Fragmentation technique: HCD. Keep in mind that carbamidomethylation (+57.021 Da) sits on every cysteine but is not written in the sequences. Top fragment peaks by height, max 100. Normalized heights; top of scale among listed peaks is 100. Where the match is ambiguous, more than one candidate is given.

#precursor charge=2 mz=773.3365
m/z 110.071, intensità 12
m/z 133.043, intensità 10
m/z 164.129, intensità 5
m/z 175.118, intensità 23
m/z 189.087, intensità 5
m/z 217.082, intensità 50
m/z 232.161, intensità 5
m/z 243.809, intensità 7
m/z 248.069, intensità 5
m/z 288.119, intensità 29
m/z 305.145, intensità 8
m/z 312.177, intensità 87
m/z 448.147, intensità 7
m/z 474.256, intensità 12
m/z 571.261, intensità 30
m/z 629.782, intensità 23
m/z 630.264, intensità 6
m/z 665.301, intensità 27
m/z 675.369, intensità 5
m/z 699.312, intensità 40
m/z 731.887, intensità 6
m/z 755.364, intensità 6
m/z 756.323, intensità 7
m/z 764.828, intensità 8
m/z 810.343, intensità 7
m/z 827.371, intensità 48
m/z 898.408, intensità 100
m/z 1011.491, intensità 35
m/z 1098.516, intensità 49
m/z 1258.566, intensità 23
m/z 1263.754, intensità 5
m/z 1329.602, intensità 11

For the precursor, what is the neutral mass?
Subtract 1.00728 from the m/z and multiply the result by 2: 1544.658 Da.

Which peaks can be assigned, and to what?
110.071 [immonium H]; 133.043 [immonium C(cam)]; 175.118 [y1]; 189.087 [a2]; 217.082 [b2]; 248.069 [internal-CS]; 288.119 [b3]; 312.177 [y2]; 448.147 [b4]; 571.261 [y5]; 629.782 [y11++]; 630.264 [b6-H2O]; 665.301 [y12++]; 699.312 [y6]; 764.828 [precursor-NH3++]; 810.343 [y7-NH3]; 827.371 [y7]; 898.408 [y8]; 1011.491 [y9]; 1098.516 [y10]; 1258.566 [y11]; 1329.602 [y12]

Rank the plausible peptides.
1. SEACSLAQQSGDHR | firm, 99%

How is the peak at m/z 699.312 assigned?
At m/z 699.312: y6, corresponding to the last 6 residues (QSGDHR), charge 1+.

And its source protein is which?
Nuclear pore complex protein Nup98-Nup96 (NUP98, P52948), residues 1344 to 1357.

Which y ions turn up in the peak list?
y1, y2, y5, y6, y7, y8, y9, y10, y11 and y12.